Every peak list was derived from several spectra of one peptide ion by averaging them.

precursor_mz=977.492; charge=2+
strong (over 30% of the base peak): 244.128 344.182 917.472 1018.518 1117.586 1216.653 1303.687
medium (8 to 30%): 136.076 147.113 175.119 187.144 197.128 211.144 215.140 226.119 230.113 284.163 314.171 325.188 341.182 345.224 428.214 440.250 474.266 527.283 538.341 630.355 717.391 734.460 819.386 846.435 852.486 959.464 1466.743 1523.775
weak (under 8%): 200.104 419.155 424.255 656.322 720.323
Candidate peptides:
  LTSEGYSVVTAESGVEGLR | confident
PTMs: none; Formula: C83H136N22O32; Theoretical neutral mass: 1952.9691 Da; Explained intensity: 70%; Bonds covered: 14 of 18; Order not shown by the fragments: L1-T2, S3-E4, G14-V15, G17-L18
Peaks accounted for:
136.076 → imm Y
175.119 → y1
187.144 → a2
197.128 → b2-H2O
215.140 → b2
226.119 → int. SGV-H2O
244.128 → int. SGV
284.163 → b3-H2O
345.224 → y3
474.266 → y4
630.355 → y6
717.391 → y7
720.323 → b7-H2O
819.386 → b8-H2O
846.435 → y8
917.472 → y9
1018.518 → y10
1117.586 → y11
1216.653 → y12
1303.687 → y13
1466.743 → y14
1523.775 → y15

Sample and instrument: Origin (species): Escherichia coli. Fragmentation | HCD.